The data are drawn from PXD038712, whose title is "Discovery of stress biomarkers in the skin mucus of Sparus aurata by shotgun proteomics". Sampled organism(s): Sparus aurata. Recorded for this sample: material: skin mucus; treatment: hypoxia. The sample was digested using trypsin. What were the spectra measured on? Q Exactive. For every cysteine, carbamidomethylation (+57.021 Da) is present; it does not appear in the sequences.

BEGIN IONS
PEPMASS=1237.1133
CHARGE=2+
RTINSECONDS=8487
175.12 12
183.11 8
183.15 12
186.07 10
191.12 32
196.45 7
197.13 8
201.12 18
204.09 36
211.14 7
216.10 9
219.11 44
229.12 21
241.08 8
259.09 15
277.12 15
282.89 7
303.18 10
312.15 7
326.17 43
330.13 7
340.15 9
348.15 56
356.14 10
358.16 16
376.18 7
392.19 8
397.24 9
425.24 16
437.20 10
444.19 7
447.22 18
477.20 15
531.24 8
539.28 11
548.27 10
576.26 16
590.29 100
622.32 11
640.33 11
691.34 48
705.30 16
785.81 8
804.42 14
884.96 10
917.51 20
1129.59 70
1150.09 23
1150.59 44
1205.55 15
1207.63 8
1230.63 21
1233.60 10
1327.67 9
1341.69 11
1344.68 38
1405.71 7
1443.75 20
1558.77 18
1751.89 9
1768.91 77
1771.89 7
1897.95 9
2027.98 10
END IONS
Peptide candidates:
* AFEVEEPLDVNTPDLLTPTGGMK (confidence 0.99)
PTMs: none; Calculated mass: 2472.2094 Da; Precursor mass error: +1.1 ppm; Bond coverage: 15 of 22; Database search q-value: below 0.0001; Source protein: Thioredoxin-interacting protein (TXNIP, A0A671WEV4); Residues: 145-167; Neutral mass: 2472.212 Da; Stretches of unproven order: A1-F2, P7-L8, P13-D14, P18-T19, G20-K23
Fragment ions: 183.15 (internal-PL-CO), 191.12 (a2), 201.12 (internal-EV-CO), 211.14 (internal-PL), 216.10 (internal-NT), 219.11 (b2), 229.12 (internal-EV), 241.08 (internal-EE-H2O), 259.09 (internal-EE), 277.12 (internal-FE), 326.17 (internal-PLD), 340.15 (internal-EVE-H2O), 348.15 (b3), 356.14 (internal-EEP), 358.16 (internal-EVE), 376.18 (internal-FEV), 392.19 (y4), 425.24 (internal-PLDV), 444.19 (internal-PTGGM), 447.22 (b4), 548.27 (a5), 576.26 (b5), 590.29 (y6), 640.33 (internal-PLDVNT), 691.34 (y7), 705.30 (b6), 804.42 (y8), 884.96 (y17++), 917.51 (y9), 1129.59 (y11), 1230.63 (y12), 1344.68 (y13), 1443.75 (y14), 1558.77 (y15), 1751.89 (y17-NH3), 1768.91 (y17), 1897.95 (y18)